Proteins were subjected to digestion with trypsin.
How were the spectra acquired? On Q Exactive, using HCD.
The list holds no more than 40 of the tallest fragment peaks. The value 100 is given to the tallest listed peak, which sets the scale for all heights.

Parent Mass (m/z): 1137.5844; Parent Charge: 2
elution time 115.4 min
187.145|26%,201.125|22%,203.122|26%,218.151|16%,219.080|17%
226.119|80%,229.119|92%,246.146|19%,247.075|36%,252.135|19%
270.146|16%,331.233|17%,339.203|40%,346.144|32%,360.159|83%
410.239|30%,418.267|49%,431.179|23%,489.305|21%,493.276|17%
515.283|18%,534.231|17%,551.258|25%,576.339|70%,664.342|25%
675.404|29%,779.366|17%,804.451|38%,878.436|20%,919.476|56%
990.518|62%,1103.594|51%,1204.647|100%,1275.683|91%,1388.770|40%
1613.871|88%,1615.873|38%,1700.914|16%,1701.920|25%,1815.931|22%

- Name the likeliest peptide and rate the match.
  IDMVDSPQLATLADEVSASLAK [0.99]

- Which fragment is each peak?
  1204.647 = y12; 229.119 = b2; 1275.683 = y13; 1613.871 = y16; 360.159 = b3; 226.119 = PQ internal; 576.339 = y6; 990.518 = y10; 919.476 = y9; 1103.594 = y11; 418.267 = y4; 339.203 = PQL internal; 1388.770 = y14; 804.451 = y8; 247.075 = DM internal; 346.144 = DMV internal; 410.239 = PQLA internal; 675.404 = y7; 1701.920 = y17 13C; 431.179 = DEVS internal; 1815.931 = y18; 201.125 = a2; 489.305 = y5; 219.080 = DM-CO internal; 331.233 = y3; 1700.914 = y17; 218.151 = y2

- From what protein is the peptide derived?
  Microtubule-associated protein tau (MAPT, P10636), residues 734 to 755.

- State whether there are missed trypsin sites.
  None present.

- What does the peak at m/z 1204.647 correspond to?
  For m/z 1204.647, the assignment is y12: the last 12 residues (TLADEVSASLAK), charge 1+.